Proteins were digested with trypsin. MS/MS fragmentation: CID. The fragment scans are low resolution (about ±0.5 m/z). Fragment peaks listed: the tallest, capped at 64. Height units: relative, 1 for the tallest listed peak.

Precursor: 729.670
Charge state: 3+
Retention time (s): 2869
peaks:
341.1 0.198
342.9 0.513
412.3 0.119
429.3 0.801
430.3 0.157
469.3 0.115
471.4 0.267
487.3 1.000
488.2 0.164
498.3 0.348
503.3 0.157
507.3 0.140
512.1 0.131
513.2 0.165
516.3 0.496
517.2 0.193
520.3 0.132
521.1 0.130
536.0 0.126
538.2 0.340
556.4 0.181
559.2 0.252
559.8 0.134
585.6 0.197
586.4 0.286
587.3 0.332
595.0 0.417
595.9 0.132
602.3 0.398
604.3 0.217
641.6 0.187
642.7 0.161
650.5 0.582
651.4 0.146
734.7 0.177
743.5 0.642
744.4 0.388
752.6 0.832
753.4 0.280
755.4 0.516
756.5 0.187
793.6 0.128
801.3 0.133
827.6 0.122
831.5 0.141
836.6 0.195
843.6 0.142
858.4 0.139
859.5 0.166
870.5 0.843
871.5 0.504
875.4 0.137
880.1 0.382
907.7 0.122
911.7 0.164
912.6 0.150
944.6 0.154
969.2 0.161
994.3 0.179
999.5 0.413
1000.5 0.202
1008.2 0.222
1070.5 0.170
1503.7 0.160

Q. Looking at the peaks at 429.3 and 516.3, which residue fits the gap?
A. Subtraction gives 87.0, which matches the residue mass of serine (S) (87.0).

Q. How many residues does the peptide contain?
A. Its length is 21 residues.

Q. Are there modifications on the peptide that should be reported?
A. The answer is no.

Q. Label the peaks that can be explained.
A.
| m/z | ion |
|---|---|
| 429.3 | y4+ |
| 516.3 | y5+ +S |
| 587.3 | y6+ +A |
| 342.9 | y7++ +P |
| 755.4 | y8+ +A |
| 870.5 | y9+ +D |
| 999.5 | y10+ +E |
| 1070.5 | y11+ +A |
| 536.0 | y11++ |
| 793.6 | y16++ |
| 471.4 | b4+ |
| 602.3 | b5+ +M |
| 875.4 | b8+ +TGD |
| 559.2 | b10++ +NQ |
| 595.0 | b11++ +A |
| 1503.7 | b14+ +EDA |
| 752.6 | b14++ |
| 801.3 | b15++ +P |
| 836.6 | b16++ +A |
| 880.1 | b17++ +S |
| 498.3 | y5-H2O+ |
| 858.4 | b8-NH3+ |
| 650.5 | b12-H2O++ |
| 827.6 | b16-H2O++ |
| 430.3 | y4+ isotope |
| 517.2 | y5+ isotope |
| 756.5 | y8+ isotope |
| 871.5 | y9+ isotope |
| 1000.5 | y10+ isotope |

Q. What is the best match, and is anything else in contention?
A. KQDVMTGDNQAEDAPASPNAK
Confidence: 99%
Lower-ranked matches: -

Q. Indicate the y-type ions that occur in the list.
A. y4, y5, y6, y7, y8, y9, y10, y11 and y16.

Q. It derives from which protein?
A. Uncharacterized protein (Bd1829, Q6MM19, Bdellovibrio bacteriovorus), residues 105 to 125.

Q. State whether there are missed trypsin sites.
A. The chain stayed uncut after K1, which makes 1.

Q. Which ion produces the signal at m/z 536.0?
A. The ion y11++ accounts for m/z 536.0: the last 11 residues (AEDAPASPNAK), charge 2+.